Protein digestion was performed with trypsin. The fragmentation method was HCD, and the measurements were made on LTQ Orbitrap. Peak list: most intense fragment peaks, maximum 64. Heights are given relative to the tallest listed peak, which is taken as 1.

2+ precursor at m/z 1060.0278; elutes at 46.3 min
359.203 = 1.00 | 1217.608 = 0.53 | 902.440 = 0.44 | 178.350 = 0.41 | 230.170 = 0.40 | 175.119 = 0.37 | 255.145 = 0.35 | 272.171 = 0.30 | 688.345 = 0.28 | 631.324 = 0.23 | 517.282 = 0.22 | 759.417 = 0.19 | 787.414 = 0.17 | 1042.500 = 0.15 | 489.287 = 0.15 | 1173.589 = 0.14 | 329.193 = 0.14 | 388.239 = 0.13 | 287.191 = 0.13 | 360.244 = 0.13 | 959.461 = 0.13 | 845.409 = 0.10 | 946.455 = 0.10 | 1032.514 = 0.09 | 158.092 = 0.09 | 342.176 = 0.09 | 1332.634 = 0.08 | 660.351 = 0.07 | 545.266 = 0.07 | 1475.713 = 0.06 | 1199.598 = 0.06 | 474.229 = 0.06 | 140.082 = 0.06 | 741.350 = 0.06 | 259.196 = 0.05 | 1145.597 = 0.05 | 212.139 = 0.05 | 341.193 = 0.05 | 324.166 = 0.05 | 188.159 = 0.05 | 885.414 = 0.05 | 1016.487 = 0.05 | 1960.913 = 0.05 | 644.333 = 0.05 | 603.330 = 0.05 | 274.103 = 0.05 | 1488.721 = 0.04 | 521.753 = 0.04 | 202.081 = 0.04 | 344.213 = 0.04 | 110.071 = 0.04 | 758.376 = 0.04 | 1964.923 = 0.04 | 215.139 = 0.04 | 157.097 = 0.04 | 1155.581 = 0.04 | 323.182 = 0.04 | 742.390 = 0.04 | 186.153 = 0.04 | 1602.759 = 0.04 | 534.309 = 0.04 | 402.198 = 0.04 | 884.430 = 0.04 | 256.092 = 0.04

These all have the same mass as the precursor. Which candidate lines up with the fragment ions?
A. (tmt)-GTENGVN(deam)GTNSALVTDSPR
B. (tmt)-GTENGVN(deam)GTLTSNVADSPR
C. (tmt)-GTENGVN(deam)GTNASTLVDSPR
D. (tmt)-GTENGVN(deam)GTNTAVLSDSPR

B
Tally of matched b and y ions: 16 for A, 23 for B, 16 for C and 16 for D.

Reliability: very strong, 99%
Annotation: {"y3": 359.203, "y12": 1217.608, "b7": 902.440, "cleaved tag": 230.170, "y1": 175.119, "y2-NH3": 255.145, "y2": 272.171, "b5": 688.345, "b4": 631.324, "b3": 517.282, "a6": 759.417, "b6": 787.414, "b9-H2O": 1042.500, "a3": 489.287, "b10": 1173.589, "b2": 388.239, "b1": 287.191, "a2": 360.244, "b8": 959.461, "y8": 845.409, "y9": 946.455, "y1-NH3": 158.092, "y3-NH3": 342.176, "y13": 1332.634, "a5": 660.351, "y5": 545.266, "b13": 1475.713, "y12-H2O": 1199.598, "y4": 474.229, "y7-NH3": 741.350, "a1": 259.196, "a10": 1145.597, "y3-H2O": 341.193, "b7-NH3": 885.414, "y6": 644.333, "a4": 603.330, "internal-N(deam)GT": 274.103, "y15": 1488.721, "internal-SN": 202.081, "y7": 758.376, "internal-TL": 215.139, "internal-GV": 157.097, "b10-H2O": 1155.581, "y16": 1602.759, "internal-TSNV": 402.198, "b7-H2O": 884.430, "internal-N(deam)GT-H2O": 256.092}